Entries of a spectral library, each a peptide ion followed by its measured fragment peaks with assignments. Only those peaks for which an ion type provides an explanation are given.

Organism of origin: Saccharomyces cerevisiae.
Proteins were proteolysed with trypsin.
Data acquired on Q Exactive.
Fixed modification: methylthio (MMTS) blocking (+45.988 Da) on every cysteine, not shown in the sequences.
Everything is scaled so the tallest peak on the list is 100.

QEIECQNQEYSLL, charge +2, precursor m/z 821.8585
102.055 16 E immonium
136.075 100 Y immonium
173.129 50 int. SL-CO
201.123 39 int. SL
230.114 12 a2
240.096 15 b2-H2O
245.186 45 y2
258.109 44 b2
354.166 24 b3-NH3
482.221 31 b4-H2O
500.234 36 b4
759.268 23 b6-H2O
777.278 36 b6
874.308 25 b7-NH3
891.338 26 b7
1002.367 35 b8-NH3
1019.390 21 b8
1130.410 34 b9-H2O
1148.430 31 b9
1380.526 16 b11-H2O
Confidence in the match: 99%